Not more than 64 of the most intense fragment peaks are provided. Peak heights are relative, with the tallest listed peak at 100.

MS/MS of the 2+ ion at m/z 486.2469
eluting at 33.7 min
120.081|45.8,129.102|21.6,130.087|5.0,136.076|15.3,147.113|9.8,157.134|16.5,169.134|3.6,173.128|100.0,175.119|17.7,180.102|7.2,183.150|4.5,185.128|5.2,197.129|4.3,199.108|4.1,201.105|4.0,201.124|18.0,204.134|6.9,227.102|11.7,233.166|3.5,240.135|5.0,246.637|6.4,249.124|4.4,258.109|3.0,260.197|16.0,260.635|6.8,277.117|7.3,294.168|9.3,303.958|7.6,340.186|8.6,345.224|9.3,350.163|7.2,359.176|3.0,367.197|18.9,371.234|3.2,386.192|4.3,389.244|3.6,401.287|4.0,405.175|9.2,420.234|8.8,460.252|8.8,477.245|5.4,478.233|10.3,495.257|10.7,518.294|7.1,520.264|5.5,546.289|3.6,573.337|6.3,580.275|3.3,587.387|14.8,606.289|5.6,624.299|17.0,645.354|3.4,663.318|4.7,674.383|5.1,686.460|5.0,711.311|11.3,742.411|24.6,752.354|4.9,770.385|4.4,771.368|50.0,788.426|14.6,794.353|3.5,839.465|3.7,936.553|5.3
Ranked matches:
* SLFEQYGK: near certain, 99%
Elemental formula: C45H66N10O14 | Mass error: +3.3 ppm | Bond coverage: 6 of 7 | Neutral mass: 970.479 Da
Fragment matches: 120.081 [imm(F)]; 129.102 [y1-H2O]; 130.087 [y1-NH3]; 136.076 [imm(Y)]; 147.113 [y1]; 173.128 [a2]; 201.124 [b2]; 204.134 [y2]; 249.124 [int FE-CO]; 258.109 [int EQ]; 277.117 [int FE]; 367.197 [y3]; 405.175 [int FEQ]; 477.245 [prec-H2O++]; 478.233 [y4-NH3]; 495.257 [y4]; 606.289 [y5-H2O]; 624.299 [y5]; 771.368 [y6]
Probable second peptide in the scan: MPPVLEER [z=2] - 175.119 [y1]; 546.289 [y4]; 645.354 [y5]; 742.411 [y6]; 839.465 [y7]

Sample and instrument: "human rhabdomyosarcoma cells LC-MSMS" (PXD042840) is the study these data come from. In terms of species, the sample is from Homo sapiens. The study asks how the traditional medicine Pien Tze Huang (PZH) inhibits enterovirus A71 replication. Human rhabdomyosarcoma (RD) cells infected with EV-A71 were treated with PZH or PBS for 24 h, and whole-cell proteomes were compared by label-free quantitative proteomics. Conditions of this sample: run type: blank. Digestion was done with trypsin. The measurements used Q Exactive HF as the mass spectrometer and HCD for fragmentation.